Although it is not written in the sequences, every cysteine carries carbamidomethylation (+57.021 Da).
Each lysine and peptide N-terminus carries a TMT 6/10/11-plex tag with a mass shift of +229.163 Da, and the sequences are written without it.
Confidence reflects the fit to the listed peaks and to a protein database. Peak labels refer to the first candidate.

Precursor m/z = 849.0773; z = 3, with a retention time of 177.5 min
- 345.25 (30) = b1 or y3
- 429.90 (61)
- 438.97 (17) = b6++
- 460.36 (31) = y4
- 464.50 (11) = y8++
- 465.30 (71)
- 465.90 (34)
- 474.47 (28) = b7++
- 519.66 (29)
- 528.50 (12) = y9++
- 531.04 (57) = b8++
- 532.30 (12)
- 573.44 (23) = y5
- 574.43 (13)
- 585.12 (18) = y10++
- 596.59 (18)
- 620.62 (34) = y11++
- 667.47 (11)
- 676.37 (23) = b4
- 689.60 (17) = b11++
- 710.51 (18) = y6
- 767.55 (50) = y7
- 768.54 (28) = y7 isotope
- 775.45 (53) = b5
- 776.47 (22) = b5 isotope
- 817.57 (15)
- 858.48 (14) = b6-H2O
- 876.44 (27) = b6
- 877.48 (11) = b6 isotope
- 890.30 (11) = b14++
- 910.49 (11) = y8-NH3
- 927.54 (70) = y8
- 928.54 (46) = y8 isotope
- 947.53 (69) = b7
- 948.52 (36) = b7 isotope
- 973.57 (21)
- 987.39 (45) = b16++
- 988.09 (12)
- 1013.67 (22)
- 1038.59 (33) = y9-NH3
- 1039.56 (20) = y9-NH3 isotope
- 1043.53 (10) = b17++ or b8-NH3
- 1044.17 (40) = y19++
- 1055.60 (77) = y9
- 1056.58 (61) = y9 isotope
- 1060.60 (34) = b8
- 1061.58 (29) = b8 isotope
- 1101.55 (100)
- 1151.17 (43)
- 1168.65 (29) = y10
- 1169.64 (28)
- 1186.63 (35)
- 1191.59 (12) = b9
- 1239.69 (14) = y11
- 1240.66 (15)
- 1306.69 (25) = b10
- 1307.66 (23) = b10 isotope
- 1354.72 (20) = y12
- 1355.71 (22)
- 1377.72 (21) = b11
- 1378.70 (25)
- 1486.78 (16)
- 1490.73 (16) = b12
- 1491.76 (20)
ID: DNCGVTALMDAIQCGHIDVAR
How sure: secure
Other candidates: n/a
Elemental formula: C101[13C]4H174N31[15N]O35S3; Monoisotopic mass: 2544.2086 Da; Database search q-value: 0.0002; Protein: Ankyrin repeat domain-containing protein 16 (ANKRD16, Q6P6B7); Protein positions: 202-222; Order not shown by the fragments: D1-N2, C3-G4, D18-R21

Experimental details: Sample from Homo sapiens. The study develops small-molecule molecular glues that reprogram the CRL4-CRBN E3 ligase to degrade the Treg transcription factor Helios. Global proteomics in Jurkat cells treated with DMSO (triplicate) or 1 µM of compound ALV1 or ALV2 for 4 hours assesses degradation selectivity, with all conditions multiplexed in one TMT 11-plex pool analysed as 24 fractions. Experimental condition: run type: fraction series; strain: Jurkat; material: cells; health: T-cell acute lymphoblastic leukemia cell line; time: 4 hours; tmt channels: vehicle (DMSO) x3, ALV1 1 µM, ALV2 1 µM; fraction: 24. The digest was prepared with trypsin. The mass spectrometer used was Orbitrap Fusion Lumos, with CID as the fragmentation method. The fragment scans are low resolution (about ±0.5 m/z).